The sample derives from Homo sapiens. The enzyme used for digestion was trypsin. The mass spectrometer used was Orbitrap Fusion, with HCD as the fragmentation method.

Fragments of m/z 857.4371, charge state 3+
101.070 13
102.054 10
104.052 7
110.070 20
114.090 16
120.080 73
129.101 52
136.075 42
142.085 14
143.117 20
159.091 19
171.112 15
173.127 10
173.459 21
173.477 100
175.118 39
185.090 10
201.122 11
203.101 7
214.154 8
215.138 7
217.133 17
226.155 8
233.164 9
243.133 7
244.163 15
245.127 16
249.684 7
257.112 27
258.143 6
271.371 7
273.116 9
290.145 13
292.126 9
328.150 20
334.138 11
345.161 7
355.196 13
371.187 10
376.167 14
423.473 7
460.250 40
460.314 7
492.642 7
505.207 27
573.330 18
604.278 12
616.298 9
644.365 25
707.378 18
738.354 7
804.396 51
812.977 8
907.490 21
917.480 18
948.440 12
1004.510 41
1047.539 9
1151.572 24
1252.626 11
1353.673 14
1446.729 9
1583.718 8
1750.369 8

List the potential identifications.
AVPFMEVSSLGVTTFSLC[Carbamidomethyl]ALGIDR
Estimated probability: 99%

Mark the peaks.
175.118 y1, 290.145 y2, 460.250 y4, 573.330 y5, 644.365 y6, 804.396 y7, 917.480 y8, 1004.510 y9, 1151.572 y10, 1252.626 y11, 1353.673 y12, 171.112 b2, 948.440 b9, 273.116 y2-NH3, 143.117 a2, 258.143 internal SLG, 376.167 internal PFM, 505.207 internal PFME, 604.278 internal PFMEV, 102.054 imm. E, 104.052 imm. M, 120.080 imm. F

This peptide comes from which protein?
G-protein coupled receptor 37-like 1 (GPR37L1, O60883), residues 205 to 228.